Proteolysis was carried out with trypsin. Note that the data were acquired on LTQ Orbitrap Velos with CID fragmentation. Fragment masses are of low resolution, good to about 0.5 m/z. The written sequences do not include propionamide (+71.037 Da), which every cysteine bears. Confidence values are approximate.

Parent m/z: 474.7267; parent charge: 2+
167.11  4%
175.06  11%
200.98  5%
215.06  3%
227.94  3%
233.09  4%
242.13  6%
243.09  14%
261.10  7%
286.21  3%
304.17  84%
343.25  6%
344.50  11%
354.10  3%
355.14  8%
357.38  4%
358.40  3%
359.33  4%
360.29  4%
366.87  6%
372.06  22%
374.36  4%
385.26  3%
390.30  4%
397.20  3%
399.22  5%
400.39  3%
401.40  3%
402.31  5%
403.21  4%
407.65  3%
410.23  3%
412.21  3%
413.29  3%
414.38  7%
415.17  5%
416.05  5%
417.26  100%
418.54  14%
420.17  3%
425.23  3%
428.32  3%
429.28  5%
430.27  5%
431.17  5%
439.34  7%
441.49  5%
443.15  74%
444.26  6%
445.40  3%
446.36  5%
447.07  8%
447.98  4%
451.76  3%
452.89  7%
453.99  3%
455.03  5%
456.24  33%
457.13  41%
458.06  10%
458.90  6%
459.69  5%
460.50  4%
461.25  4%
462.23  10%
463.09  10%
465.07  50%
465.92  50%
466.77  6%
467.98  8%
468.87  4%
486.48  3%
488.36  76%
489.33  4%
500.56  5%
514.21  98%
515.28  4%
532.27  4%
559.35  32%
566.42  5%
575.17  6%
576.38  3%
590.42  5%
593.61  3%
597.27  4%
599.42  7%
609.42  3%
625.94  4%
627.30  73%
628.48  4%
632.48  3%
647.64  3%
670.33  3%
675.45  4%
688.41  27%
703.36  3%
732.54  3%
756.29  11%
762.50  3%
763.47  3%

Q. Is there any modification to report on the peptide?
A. Modifications to report: none.

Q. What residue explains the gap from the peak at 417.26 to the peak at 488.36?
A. Gap of 71.10 observed, consistent with residue mass 71.04 for alanine (A).

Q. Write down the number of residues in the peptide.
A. The peptide has 8 residues.

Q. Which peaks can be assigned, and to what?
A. 175.06 = y1 +R | 304.17 = y2 +E | 417.26 = y3 +I | 488.36 = y4 +A | 559.35 = y5 +A | 688.41 = y6 +E | 261.10 = b2 +EM | 461.25 = b4 +EA | 532.27 = b5 +A | 286.21 = y2-H2O | 399.22 = y3-H2O | 670.33 = y6-H2O | 243.09 = b2-H2O | 372.06 = b3-H2O | 443.15 = b4-H2O | 514.21 = b5-H2O | 627.30 = b6-H2O | 756.29 = b7-H2O | 233.09 = a2 | 444.26 = b4-H2O M+1 | 489.33 = y4 M+1 | 515.28 = b5-H2O M+1 | 628.48 = b6-H2O M+1

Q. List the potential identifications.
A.
- EMEAAIER [0.99]

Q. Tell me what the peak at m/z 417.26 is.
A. That peak, m/z 417.26, is y3: the last 3 residues (IER), charge 1+.